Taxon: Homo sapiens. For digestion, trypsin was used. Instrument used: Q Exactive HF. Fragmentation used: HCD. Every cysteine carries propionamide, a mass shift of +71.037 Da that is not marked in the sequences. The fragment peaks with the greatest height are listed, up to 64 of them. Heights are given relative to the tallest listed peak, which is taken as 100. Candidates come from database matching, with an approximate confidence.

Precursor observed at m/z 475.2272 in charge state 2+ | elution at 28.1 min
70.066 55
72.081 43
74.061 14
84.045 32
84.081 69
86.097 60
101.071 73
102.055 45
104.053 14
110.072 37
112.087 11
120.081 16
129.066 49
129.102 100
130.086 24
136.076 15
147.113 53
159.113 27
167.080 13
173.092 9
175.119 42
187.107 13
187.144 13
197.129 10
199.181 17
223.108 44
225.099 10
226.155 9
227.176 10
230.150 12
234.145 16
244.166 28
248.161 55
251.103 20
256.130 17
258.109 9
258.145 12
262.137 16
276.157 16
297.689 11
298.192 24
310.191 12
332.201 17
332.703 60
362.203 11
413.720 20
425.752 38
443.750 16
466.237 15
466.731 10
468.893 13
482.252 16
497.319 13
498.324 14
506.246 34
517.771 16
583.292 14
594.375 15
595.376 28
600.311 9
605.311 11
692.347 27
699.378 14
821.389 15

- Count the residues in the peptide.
  It has 9 residues.

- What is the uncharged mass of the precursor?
  The calculation (m/z − 1.00728) × 2 returns 948.440 Da.

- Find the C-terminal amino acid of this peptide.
  K = lysine.

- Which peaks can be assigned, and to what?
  {"immonium V": 72.081, "immonium T": 74.061, "immonium E-18": 84.045, "immonium K-17": 84.081, "a2": 101.071, "immonium E": 102.055, "b2": 129.066, "y1-18": 129.102, "y1-17": 130.086, "y1": 147.113, "b3": 258.109, "y2-18": 258.145, "y2": 276.157, "y4": 506.246, "y5": 605.311, "y6": 692.347, "y7": 821.389}

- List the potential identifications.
  GAESVTEEK (confidence 0.99)

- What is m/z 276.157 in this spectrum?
  The ion y2 gives the peak at m/z 276.157; it corresponds to the last 2 residues (EK), charge 1+.